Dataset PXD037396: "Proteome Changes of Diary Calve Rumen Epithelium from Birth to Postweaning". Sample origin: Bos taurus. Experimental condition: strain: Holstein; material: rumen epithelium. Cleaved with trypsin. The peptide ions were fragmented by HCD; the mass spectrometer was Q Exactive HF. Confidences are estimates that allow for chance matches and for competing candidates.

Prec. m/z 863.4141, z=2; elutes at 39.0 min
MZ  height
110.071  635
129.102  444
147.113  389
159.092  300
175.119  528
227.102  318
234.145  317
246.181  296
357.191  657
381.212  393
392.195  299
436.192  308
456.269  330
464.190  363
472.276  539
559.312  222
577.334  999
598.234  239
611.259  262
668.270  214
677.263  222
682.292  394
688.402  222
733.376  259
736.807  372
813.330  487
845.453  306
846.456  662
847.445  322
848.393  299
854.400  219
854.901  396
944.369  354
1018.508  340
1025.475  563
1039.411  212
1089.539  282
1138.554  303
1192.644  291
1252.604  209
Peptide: ETDKNISEAFEDLSK, highly likely
Mods: none
Monoisotopic mass: 1724.8105 Da
Precursor error: +1.8 ppm
Intensity explained: 19%
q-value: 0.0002
Protein's organism: Bos taurus
Measured neutral mass: 1724.814 Da
Matched peaks: 129.102 -> y1-H2O; 147.113 -> y1; 234.145 -> y2; 854.400 -> prec-H2O(2+); 854.901 -> prec-NH3(2+); 1025.475 -> y9; 1138.554 -> y10; 1252.604 -> y11